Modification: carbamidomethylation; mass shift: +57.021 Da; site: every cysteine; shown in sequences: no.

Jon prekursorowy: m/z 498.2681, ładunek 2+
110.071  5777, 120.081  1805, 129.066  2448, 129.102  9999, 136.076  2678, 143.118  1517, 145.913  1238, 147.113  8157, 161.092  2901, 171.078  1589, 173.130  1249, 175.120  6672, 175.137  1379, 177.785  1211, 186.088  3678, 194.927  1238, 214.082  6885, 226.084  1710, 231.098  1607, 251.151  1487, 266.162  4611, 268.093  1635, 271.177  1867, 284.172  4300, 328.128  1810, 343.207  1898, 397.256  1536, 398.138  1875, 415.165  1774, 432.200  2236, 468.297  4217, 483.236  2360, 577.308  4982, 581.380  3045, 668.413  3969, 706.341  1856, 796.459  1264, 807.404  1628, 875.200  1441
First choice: [Formyl]-GQNSLALHK, fairly high, 90%
Modifications: formylation on the N-terminus; Chemical formula: C42H70N14O14; Theoretical neutral mass: 994.5196 Da; Error: +2.1 ppm; Share of listed intensity explained: 56%; Cleavages seen: 7 of 8; Protein's organism: Homo sapiens; Measured neutral mass: 994.522 Da; Stretches of unproven order: G1-Q2
Explained peaks:
110.071  5777 (imm(H)), 120.081  1805 (?), 129.066  2448 (?), 129.102  9999 (y1-H2O), 136.076  2678 (?), 143.118  1517 (?), 145.913  1238 (?), 147.113  8157 (y1), 161.092  2901 (?), 171.078  1589 (?), 173.130  1249 (?), 175.120  6672 (?), 175.137  1379 (?), 177.785  1211 (?), 186.088  3678 (a2), 194.927  1238 (?), 214.082  6885 (b2), 226.084  1710 (?), 231.098  1607 (?), 251.151  1487 (internal LH), 266.162  4611 (y2-H2O), 268.093  1635 (?), 271.177  1867 (?), 284.172  4300 (y2), 328.128  1810 (b3), 343.207  1898 (?), 397.256  1536 (y3), 398.138  1875 (b4-NH3), 415.165  1774 (b4), 432.200  2236 (?), 468.297  4217 (y4), 483.236  2360 (?), 577.308  4982 (?), 581.380  3045 (y5), 668.413  3969 (y6), 706.341  1856 (?), 796.459  1264 (?), 807.404  1628 (?), 875.200  1441 (?)

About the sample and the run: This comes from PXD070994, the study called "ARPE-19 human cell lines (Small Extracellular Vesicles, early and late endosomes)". Organism(s): Homo sapiens. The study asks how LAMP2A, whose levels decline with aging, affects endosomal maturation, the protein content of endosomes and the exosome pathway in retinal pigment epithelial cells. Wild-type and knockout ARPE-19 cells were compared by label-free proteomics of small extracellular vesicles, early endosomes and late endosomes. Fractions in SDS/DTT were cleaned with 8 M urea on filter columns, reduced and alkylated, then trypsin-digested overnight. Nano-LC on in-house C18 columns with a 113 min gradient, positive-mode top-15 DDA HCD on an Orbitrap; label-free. Conditions of this sample: strain: ARPE-19; material: late endosomes; genotype: wild type. Proteolytic enzyme: trypsin. The mass spectrometer used for acquisition was Q Exactive HF.